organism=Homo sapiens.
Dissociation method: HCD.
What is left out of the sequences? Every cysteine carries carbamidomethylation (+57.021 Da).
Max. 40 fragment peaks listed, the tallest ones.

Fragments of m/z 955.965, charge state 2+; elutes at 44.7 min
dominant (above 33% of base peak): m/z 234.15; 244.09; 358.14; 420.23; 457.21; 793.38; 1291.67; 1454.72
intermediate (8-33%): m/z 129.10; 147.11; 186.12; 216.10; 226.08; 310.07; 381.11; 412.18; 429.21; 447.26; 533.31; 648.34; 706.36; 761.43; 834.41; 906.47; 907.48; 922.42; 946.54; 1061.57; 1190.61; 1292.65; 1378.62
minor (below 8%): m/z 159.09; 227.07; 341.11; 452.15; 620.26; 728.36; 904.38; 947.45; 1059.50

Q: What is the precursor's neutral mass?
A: (m/z − 1.00728) × 2 = 1909.915 Da.

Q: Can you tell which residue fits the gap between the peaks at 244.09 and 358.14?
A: Gap 114.05: asparagine (N), residue mass 114.04.

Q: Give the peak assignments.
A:
- y1, 147.11
- y2, 234.15
- y3, 420.23
- y4, 533.31
- y5, 648.34
- y6, 761.43
- y8, 946.54
- y9, 1061.57
- y10, 1190.61
- y11, 1291.67
- y12, 1454.72
- y14++, 834.41
- b2, 244.09
- b3, 358.14
- b4, 457.21
- b5, 620.26
- b12, 1378.62
- y1-H2O, 129.10
- b2-H2O, 226.08
- b2-NH3, 227.07
- b3-NH3, 341.11
- a2, 216.10
- a4, 429.21
- p-NH3++, 947.45
- internal GK, 186.12
- imm(W), 159.09

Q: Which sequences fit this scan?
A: NENVYTEDGKLDIWSK
Chance of being right: 99%
Runners-up: none

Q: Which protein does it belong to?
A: Mediator of RNA polymerase II transcription subunit 27 (MED27, Q6P2C8), residues 218 to 233.

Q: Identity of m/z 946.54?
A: The ion y8 gives the peak at m/z 946.54; it corresponds to the last 8 residues (GKLDIWSK), charge 1+.

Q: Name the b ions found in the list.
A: b2, b3, b4, b5 and b12.